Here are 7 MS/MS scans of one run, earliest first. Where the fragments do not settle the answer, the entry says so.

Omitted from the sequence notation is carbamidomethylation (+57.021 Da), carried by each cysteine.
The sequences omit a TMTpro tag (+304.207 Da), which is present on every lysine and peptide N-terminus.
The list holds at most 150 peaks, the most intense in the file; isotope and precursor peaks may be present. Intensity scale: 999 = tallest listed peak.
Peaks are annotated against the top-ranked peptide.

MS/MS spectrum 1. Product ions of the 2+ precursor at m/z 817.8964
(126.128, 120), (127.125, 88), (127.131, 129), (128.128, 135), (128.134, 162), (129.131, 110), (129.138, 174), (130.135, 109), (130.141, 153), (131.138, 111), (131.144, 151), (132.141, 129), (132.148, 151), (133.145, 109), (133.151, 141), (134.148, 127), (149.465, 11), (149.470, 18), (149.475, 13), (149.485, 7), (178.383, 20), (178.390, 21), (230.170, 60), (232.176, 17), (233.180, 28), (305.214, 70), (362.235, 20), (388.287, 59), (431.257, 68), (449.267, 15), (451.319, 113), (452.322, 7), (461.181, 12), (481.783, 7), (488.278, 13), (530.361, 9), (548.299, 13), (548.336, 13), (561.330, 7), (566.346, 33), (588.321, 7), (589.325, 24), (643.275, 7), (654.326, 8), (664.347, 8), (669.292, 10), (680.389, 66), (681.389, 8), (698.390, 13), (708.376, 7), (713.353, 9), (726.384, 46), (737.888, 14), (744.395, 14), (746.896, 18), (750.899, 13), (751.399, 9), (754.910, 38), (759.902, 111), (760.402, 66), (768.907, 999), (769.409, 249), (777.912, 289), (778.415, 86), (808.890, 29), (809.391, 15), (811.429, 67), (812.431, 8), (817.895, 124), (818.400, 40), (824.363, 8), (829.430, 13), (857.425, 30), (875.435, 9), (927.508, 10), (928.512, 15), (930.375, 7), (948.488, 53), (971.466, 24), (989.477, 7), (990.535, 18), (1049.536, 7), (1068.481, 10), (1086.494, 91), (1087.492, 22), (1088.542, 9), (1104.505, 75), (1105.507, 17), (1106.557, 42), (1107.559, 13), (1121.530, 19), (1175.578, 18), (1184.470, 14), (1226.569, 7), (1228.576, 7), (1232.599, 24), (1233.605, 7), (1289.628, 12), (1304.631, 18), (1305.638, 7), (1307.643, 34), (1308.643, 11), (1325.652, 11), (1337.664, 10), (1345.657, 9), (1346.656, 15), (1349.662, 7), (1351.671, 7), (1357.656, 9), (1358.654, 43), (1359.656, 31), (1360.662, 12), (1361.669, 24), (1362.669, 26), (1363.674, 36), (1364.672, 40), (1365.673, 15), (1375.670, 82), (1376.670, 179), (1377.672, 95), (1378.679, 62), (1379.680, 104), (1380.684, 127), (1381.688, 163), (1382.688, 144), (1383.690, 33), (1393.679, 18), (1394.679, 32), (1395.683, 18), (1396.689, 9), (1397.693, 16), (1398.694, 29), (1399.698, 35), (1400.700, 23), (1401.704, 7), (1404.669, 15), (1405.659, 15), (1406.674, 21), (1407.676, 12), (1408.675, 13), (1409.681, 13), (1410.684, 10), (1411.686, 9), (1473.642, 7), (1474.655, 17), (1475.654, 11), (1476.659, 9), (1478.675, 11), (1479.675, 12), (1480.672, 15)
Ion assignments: y1 +K 451.32, y2 +D 566.35, y3 +N 680.39, y4 +M 811.43, y5 +H 948.49, y6 +T 1049.54, y7 +G 1106.56, b1 +G 362.24, b5 824.36, b8 +MND 1184.47, y2-18 548.34, y7-18 1088.54, y8-98 1175.58, b2-98 431.26, b3-98 488.28, b4-98 589.33, b4-18 669.29, b5-98 726.38, b6-98 857.43, b7-98 971.47, b8-98 1086.49, precursor-98^2 768.91, precursor-18^2 808.89, precursor^2 817.90, intact tag 305.21, reporter ion 126.13, reporter ion 127.13, reporter ion 127.13, reporter ion 128.13, reporter ion 128.13, reporter ion 129.13, reporter ion 129.14, reporter ion 130.14, reporter ion 130.14, reporter ion 131.14, reporter ion 131.14, reporter ion 132.14, reporter ion 132.15, reporter ion 133.15, reporter ion 133.15, reporter ion 134.15, y1 isotope 452.32, y3 isotope 681.39, precursor-98^2 isotope 769.41, precursor-18^2 isotope 809.39, y4 isotope 812.43, precursor^2 isotope 818.40, b8-98 isotope 1087.49, y7 isotope 1107.56
Candidate: GS[Phospho]GTHMNDK 0.95
Bonds covered: 8 of 8
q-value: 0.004

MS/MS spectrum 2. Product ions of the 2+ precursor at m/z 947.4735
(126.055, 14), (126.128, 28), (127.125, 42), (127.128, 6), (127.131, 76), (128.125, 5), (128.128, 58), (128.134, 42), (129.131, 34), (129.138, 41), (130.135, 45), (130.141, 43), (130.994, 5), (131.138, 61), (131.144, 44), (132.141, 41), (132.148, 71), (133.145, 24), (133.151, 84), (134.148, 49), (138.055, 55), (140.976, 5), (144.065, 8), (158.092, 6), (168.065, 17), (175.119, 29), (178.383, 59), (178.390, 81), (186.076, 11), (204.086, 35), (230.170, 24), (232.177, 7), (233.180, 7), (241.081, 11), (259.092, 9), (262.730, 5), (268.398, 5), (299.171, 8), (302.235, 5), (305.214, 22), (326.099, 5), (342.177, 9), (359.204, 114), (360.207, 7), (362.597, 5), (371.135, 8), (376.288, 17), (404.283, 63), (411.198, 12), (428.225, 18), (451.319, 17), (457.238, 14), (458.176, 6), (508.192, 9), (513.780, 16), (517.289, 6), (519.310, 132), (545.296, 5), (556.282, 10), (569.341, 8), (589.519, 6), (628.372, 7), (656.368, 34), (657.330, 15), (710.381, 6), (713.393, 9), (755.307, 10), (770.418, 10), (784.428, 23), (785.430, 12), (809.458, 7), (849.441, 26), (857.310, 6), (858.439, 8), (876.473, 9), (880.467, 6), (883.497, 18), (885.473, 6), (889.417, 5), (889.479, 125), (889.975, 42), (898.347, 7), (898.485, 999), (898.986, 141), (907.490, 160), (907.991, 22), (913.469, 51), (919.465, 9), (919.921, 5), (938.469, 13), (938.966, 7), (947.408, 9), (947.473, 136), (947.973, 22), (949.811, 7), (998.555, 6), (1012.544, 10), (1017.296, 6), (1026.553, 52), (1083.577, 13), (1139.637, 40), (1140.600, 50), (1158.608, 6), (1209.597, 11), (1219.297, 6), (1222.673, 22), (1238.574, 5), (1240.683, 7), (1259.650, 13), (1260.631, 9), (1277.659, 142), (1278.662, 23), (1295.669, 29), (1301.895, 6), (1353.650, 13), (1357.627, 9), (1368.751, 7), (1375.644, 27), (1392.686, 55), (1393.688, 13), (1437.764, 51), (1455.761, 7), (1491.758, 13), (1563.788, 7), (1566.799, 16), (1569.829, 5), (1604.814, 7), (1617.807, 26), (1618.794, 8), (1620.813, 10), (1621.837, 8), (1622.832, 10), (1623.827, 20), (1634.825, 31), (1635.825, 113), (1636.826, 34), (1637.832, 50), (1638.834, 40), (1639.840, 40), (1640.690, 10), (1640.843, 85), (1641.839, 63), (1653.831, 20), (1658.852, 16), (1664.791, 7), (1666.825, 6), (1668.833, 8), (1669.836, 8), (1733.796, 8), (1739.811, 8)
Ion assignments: y1 +R 175.12, y3 +PS 359.20, y6 +TQS[Phospho] 755.31, y11 1238.57, y12 +H 1375.64, b1 +V 404.28, b2 +D 519.31, b3 +H 656.37, b4 +G 713.39, b5 +A 784.43, b6 +E 913.47, b7 +I 1026.55, b7^2 513.78, b8 +I 1139.64, b9 +T 1240.68, b10 +Q 1368.75, y1-17 158.09, y3-17 342.18, y4-98 428.23, y4-18 508.19, y5-98 556.28, y6-98 657.33, y7-98 770.42, y8-98 883.50, y9-98 1012.54, y10-98 1083.58, y11-98 1140.60, y12-98 1277.66, y12-18 1357.63, y13-98 1392.69, b9-18 1222.67, b11-98 1437.76, b13-98 1621.84, a1 376.29, a3 628.37, a6 885.47, a7 998.56, precursor-98^2 898.49, precursor-18^2 938.47, precursor^2 947.47, intact tag 305.21, reporter ion 126.13, reporter ion 127.13, reporter ion 127.13, reporter ion 127.13, reporter ion 128.13, reporter ion 128.13, reporter ion 128.13, reporter ion 129.13, reporter ion 129.14, reporter ion 130.14, reporter ion 130.14, reporter ion 131.14, reporter ion 131.14, reporter ion 132.14, reporter ion 132.15, reporter ion 133.15, reporter ion 133.15, reporter ion 134.15, y3 isotope 360.21, b5 isotope 785.43, precursor-98^2 isotope 898.99, precursor-18^2 isotope 938.97, precursor^2 isotope 947.97, y12-98 isotope 1278.66, y13-98 isotope 1393.69, b13-98 isotope 1622.83
Candidate: VDHGAEIITQS[Phospho]PSR 0.98
Bonds covered: 12 of 13

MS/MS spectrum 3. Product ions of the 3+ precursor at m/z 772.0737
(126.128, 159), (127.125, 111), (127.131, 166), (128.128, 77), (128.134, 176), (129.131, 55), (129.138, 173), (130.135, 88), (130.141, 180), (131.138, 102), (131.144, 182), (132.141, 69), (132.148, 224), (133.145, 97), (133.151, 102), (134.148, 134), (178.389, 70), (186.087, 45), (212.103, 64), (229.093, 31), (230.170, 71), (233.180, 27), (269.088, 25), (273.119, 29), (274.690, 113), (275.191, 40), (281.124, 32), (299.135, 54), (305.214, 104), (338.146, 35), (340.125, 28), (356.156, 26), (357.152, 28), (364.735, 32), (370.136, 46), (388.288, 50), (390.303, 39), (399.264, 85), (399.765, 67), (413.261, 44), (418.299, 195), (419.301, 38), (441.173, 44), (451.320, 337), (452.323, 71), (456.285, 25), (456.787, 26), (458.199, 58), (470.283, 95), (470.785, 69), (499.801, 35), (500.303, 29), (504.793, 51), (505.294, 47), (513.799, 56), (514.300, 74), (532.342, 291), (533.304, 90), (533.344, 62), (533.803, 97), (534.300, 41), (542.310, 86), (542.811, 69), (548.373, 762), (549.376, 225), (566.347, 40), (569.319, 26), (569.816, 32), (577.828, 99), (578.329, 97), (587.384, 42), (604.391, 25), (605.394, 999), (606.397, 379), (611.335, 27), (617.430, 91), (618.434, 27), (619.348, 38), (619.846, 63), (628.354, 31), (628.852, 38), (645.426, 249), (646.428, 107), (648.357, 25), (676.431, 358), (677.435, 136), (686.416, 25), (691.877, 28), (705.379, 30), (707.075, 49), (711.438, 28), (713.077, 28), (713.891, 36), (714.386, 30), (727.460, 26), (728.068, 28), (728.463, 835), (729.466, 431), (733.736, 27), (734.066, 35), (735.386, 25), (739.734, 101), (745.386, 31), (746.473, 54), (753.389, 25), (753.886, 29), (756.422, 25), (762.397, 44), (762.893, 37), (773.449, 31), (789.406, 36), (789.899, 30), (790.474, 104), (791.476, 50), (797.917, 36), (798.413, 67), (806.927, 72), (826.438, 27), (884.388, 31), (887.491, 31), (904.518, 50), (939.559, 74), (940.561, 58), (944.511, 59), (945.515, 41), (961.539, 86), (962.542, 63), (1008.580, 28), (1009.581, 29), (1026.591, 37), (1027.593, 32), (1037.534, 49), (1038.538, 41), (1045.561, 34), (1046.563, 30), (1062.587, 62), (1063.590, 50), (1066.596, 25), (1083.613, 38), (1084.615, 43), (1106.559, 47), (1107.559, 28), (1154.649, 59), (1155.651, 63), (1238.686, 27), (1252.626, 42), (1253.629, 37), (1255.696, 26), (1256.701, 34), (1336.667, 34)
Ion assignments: y1 +K 451.32, y2 +P 548.37, y2^2 274.69, y3 +G 605.39, y4 +A 676.43, y5 +N 790.47, y6 +N 904.52, y7 +G 961.54, y8 +T 1062.59, b1 +L 418.30, b2 +N 532.34, b3 +I 645.43, b4 +T[Phospho] 826.44, b6 +PN 1037.53, b9 +SGA 1252.63, y3-18 587.38, y6-17 887.49, y7-17 944.51, y8-17 1045.56, b4-98 728.46, b6-98 939.56, b7-98 1026.59, b7-18 1106.56, b8-98 1083.61, b9-98 1154.65, b10-98 1255.70, a1 390.30, a3 617.43, internal NA 186.09, internal PN 212.10, internal NN 229.09, internal TGN 273.12, internal PNS-18 281.12, internal PNS 299.14, internal PNSG 356.16, internal GNNA 357.15, intact tag 305.21, reporter ion 126.13, reporter ion 127.13, reporter ion 127.13, reporter ion 128.13, reporter ion 128.13, reporter ion 129.13, reporter ion 129.14, reporter ion 130.14, reporter ion 130.14, reporter ion 131.14, reporter ion 131.14, reporter ion 132.14, reporter ion 132.15, reporter ion 133.15, reporter ion 133.15, reporter ion 134.15, y2^2 isotope 275.19, b1 isotope 419.30, y1 isotope 452.32, b2 isotope 533.34, y2 isotope 549.38, y3 isotope 606.40, a3 isotope 618.43, b3 isotope 646.43, y4 isotope 677.44, b4-98 isotope 729.47, y5 isotope 791.48, b6-98 isotope 940.56, y7-17 isotope 945.52, y7 isotope 962.54, b7-98 isotope 1027.59, b6 isotope 1038.54, y8-17 isotope 1046.56, y8 isotope 1063.59, b8-98 isotope 1084.62, b7-18 isotope 1107.56, b9-98 isotope 1155.65, b9 isotope 1253.63, b10-98 isotope 1256.70
Candidate: LNIT[Phospho]PNSGATGNNAGPK 0.99
Bonds covered: 13 of 16
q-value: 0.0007

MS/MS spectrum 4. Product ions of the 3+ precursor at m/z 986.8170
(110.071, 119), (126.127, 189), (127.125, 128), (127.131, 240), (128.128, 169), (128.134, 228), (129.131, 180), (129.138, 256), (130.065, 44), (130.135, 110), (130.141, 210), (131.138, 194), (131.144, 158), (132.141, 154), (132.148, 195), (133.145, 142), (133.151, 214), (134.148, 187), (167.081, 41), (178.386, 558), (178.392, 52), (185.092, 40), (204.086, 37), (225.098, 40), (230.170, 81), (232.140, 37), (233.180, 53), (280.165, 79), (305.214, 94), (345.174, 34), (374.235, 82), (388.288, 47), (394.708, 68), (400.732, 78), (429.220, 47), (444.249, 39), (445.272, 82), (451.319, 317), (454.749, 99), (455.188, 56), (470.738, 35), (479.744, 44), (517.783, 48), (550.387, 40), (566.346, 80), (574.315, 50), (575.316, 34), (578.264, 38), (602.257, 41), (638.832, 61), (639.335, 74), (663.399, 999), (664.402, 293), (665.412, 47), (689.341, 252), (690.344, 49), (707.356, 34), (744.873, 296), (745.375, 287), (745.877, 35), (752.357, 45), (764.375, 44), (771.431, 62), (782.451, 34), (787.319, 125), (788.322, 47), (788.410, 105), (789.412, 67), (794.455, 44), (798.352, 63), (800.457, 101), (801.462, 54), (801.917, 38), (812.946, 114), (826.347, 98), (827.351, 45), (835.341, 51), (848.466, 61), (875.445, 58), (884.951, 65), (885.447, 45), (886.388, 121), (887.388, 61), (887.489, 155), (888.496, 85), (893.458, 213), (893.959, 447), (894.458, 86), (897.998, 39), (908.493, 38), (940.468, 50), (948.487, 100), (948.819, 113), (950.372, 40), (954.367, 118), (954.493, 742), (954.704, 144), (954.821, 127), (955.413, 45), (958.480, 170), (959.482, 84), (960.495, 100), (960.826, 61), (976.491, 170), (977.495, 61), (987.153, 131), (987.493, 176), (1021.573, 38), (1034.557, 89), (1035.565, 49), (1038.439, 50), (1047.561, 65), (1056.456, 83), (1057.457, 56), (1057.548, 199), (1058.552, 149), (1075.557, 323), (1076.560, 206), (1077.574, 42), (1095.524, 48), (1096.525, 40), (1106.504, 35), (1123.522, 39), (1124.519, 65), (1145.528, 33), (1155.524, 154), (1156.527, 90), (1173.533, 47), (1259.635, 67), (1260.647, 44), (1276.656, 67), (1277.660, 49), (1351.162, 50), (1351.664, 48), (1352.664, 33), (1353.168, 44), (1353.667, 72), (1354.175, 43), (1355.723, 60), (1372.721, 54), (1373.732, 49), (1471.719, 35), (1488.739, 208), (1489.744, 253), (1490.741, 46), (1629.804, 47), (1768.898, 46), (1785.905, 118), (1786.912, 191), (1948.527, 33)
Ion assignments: y1 +K 451.32, y2 +D 566.35, y3 +P 663.40, y4 +H 800.46, y4^2 400.73, y5 +S 887.49, y5^2 444.25, y6 +F 1034.56, y6^2 517.78, y8 +NQ 1276.66, y8^2 638.83, y10 +PD 1488.74, y10^2 744.87, y13 +PSL 1785.91, y13^2 893.46, b4 787.32, b5 +V 886.39, b8 +STV 1173.53, y4-18 782.45, y10-17 1471.72, y13-17^2 884.95, b2-98 445.27, b3-98 574.32, b4-98 689.34, b5-98 788.41, b6-98 875.45, b6-18 955.41, b7-98 976.49, b7-18 1056.46, b8-98 1075.56, b8-18 1155.52, b10-98 1259.64, b11-98 1372.72, a8 1145.53, internal PS-18 167.08, internal PS 185.09, internal SH 225.10, internal PDNQ 455.19, internal PDNQF 602.26, immonium H 110.07, intact tag 305.21, reporter ion 126.13, reporter ion 127.13, reporter ion 127.13, reporter ion 128.13, reporter ion 128.13, reporter ion 129.13, reporter ion 129.14, reporter ion 130.14, reporter ion 130.14, reporter ion 131.14, reporter ion 131.14, reporter ion 132.14, reporter ion 132.15, reporter ion 133.15, reporter ion 133.15, reporter ion 134.15, b3-98 isotope 575.32, y8^2 isotope 639.34, y3 isotope 664.40, y3 2nd isotope 665.41, b4-98 isotope 690.34, y10^2 isotope 745.38, y10^2 2nd isotope 745.88, b4 isotope 788.32, b5-98 isotope 789.41, y4 isotope 801.46, y13-17^2 isotope 885.45, b5 isotope 887.39, y5 isotope 888.50, y13^2 isotope 893.96, y13^2 2nd isotope 894.46, b7-98 isotope 977.50, y6 isotope 1035.57, b7-18 isotope 1057.46, b8-98 isotope 1076.56, b8-98 2nd isotope 1077.57, b8-18 isotope 1156.53, b10-98 isotope 1260.65, y8 isotope 1277.66, b11-98 isotope 1373.73, y10 isotope 1489.74, y10 2nd isotope 1490.74, y13 isotope 1786.91
Candidate: S[Phospho]AEDVSTVPSLPDNQFSHPDK 0.99
Bonds covered: 11 of 20
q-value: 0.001

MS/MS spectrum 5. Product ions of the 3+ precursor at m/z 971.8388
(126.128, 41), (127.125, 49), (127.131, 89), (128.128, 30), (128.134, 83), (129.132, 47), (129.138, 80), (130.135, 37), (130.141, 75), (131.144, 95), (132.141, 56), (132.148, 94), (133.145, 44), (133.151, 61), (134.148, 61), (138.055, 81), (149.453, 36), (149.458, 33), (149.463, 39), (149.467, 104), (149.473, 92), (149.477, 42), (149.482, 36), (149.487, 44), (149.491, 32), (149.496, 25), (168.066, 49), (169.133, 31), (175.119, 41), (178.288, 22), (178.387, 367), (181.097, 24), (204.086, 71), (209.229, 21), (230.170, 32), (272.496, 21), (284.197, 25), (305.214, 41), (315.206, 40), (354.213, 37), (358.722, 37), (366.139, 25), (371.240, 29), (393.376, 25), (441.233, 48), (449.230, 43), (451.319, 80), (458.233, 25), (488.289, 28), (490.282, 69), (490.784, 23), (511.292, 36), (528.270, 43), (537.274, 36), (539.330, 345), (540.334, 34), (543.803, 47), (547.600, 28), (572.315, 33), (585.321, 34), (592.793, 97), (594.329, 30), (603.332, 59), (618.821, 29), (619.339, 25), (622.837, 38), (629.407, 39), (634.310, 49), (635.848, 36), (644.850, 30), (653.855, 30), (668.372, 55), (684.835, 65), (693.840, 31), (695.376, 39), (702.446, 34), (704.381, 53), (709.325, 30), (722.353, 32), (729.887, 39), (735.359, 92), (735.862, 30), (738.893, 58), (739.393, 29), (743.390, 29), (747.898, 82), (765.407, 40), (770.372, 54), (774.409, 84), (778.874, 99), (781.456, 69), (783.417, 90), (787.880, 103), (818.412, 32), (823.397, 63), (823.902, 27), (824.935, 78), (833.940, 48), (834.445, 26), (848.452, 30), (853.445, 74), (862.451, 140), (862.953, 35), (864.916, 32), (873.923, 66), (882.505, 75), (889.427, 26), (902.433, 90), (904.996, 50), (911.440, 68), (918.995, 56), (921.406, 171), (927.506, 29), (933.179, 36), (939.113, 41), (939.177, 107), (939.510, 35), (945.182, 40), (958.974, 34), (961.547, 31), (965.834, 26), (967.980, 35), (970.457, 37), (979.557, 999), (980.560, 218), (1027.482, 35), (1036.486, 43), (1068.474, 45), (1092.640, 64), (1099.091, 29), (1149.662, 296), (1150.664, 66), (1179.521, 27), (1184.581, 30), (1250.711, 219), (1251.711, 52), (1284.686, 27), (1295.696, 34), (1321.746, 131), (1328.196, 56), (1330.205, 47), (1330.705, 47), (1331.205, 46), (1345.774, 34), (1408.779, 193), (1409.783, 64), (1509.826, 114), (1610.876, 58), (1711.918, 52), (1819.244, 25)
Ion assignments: y1 +R 175.12, y3 +PV 371.24, y5 +PA 539.33, y6 +E 668.37, y7 +L 781.46, y8 +T 882.51, y9 +P 979.56, y9^2 490.28, y10 +L 1092.64, y11 +G 1149.66, y12 +T 1250.71, y13 +A 1321.75, y14 +S 1408.78, y15 +T 1509.83, y16 +T 1610.88, y17 +T 1711.92, y23^3 818.41, b5^2 458.23, b14^2 911.44, b15^2 +L 967.98, y3-17 354.21, y9-18 961.55, b3-98 629.41, b3-98^2 315.21, b4-98^2 358.72, b5-18^2 449.23, b7-18 1184.58, b7-18^2 592.79, b8-98^2 603.33, b9-98^2 653.86, b9-18^2 693.84, b10-98^2 704.38, b11-98^2 747.90, b11-18^2 787.88, b12-98^2 783.42, b12-18^2 823.40, b13-98^2 833.94, b13-18^2 873.92, b14-98^2 862.45, b14-18^2 902.43, b15-98^2 919.00, b15-18^2 958.97, precursor-98^3 939.18, precursor-18^3 965.83, internal PTLE 441.23, intact tag 305.21, reporter ion 126.13, reporter ion 127.13, reporter ion 127.13, reporter ion 128.13, reporter ion 128.13, reporter ion 129.13, reporter ion 129.14, reporter ion 130.14, reporter ion 130.14, reporter ion 131.14, reporter ion 132.14, reporter ion 132.15, reporter ion 133.15, reporter ion 133.15, reporter ion 134.15, y9^2 isotope 490.78, y5 isotope 540.33, b12-18^2 isotope 823.90, b13-98^2 isotope 834.45, b14-98^2 isotope 862.95, precursor-98^3 isotope 939.51, y9 isotope 980.56, y11 isotope 1150.66, y12 isotope 1251.71, y14 isotope 1409.78
Candidate: RVS[Phospho]STWTTTTSATGLPTLEPAPVR 0.75 / RVSS[Phospho]TWTTTTSATGLPTLEPAPVR 0.15
Too few site-determining ions to place the modification firmly.

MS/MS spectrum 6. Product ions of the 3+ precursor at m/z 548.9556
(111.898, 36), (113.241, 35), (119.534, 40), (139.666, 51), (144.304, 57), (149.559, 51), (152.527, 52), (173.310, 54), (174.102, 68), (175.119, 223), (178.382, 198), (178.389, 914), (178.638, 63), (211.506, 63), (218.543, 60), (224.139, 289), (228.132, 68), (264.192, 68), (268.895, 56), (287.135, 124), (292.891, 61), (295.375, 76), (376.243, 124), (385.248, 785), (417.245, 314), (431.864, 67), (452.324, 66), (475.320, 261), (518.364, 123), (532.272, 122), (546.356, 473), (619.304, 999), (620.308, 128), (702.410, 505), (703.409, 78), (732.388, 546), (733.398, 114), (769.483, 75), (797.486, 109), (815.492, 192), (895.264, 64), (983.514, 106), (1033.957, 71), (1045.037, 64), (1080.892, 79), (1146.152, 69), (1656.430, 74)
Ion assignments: y1 +R 175.12, y3 +IE 417.25, y4 +D 532.27, y5 +S 619.30, y6 +L 732.39, b2 +IG 475.32, b3 +A 546.36, y2-17 287.14, b5-98 702.41, b6-98 815.49, a3 518.36, y5 isotope 620.31, b5-98 isotope 703.41, y6 isotope 733.40
Candidate: IGASS[Phospho]LLSDIER 0.60 / IGAS[Phospho]SLLSDIER 0.35
Too few site-determining ions to place the modification firmly.

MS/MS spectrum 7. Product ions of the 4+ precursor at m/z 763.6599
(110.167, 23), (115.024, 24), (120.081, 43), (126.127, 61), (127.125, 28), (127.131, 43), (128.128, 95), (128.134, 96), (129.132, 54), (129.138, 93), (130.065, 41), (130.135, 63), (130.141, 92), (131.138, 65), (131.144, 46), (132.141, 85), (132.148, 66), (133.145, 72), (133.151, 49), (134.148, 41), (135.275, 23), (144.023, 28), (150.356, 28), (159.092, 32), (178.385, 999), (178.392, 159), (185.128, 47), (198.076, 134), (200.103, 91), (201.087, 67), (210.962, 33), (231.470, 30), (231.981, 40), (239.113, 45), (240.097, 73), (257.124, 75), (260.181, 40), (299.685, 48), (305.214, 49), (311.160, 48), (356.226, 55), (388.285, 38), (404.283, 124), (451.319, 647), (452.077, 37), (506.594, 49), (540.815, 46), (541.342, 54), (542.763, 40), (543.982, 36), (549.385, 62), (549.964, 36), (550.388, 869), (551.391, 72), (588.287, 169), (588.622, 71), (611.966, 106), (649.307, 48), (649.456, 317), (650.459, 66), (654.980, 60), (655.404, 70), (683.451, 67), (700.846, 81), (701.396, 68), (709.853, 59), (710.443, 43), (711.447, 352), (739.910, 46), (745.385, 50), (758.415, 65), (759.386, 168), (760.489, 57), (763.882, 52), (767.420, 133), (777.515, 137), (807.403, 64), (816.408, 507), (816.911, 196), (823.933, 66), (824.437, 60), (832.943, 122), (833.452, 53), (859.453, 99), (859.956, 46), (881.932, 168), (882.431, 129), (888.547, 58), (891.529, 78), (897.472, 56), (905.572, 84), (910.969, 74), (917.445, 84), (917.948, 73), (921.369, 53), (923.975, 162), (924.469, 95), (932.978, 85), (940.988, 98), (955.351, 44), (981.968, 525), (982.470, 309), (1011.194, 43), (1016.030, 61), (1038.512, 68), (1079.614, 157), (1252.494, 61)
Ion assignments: y1 +K 451.32, y2 +V 550.39, y3 +V 649.46, y4 +Q 777.52, y5 +Q 905.57, b1 +V 404.28, b2 +H 541.34, b3^2 +G 299.69, b4 +L 711.45, b4^2 356.23, b11^2 709.85, b12^2 +V 759.39, b13^2 +N 816.41, b14^2 +M 881.93, b15^2 +A 917.45, b16^2 +E 981.97, b17^2 +L 1038.51, y4-17 760.49, y5-17 888.55, b6-18 891.53, b8-98 1079.61, b11-18^2 700.85, b13-98^2 767.42, b13-18^2 807.40, b14-98^2 832.94, b16-98^2 932.98, a4 683.45, internal LA 185.13, internal AQ 200.10, internal AE 201.09, internal QQ 257.12, intact tag 305.21, reporter ion 126.13, reporter ion 127.13, reporter ion 127.13, reporter ion 128.13, reporter ion 128.13, reporter ion 129.13, reporter ion 129.14, reporter ion 130.14, reporter ion 130.14, reporter ion 131.14, reporter ion 131.14, reporter ion 132.14, reporter ion 132.15, reporter ion 133.15, reporter ion 133.15, reporter ion 134.15, y2 isotope 551.39, y3 isotope 650.46, b13^2 isotope 816.91, b14-98^2 isotope 833.45, b14^2 isotope 882.43, b15^2 isotope 917.95, b16^2 isotope 982.47
Candidate: VHGLPTTS[Phospho]PSGVNMAELAQQVVK 0.70 / VHGLPTT[Phospho]SPSGVNMAELAQQVVK 0.10 / VHGLPT[Phospho]TSPSGVNMAELAQQVVK 0.10 / VHGLPTTSPS[Phospho]GVNMAELAQQVVK 0.10
Too few site-determining ions to place the modification firmly.

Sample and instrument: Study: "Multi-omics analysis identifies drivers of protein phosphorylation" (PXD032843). The material is from Mus musculus. Sample conditions: strain: Collaborative Cross strains (mixed in multiplex); material: kidney; treatment: fasted 6 hours; extract: Fe-NTA phosphopeptide enrichment; multiplexed samples: male and female mice of 58 Collaborative Cross strains plus pooled reference. enzyme=trypsin. Note that fragmentation was by HCD.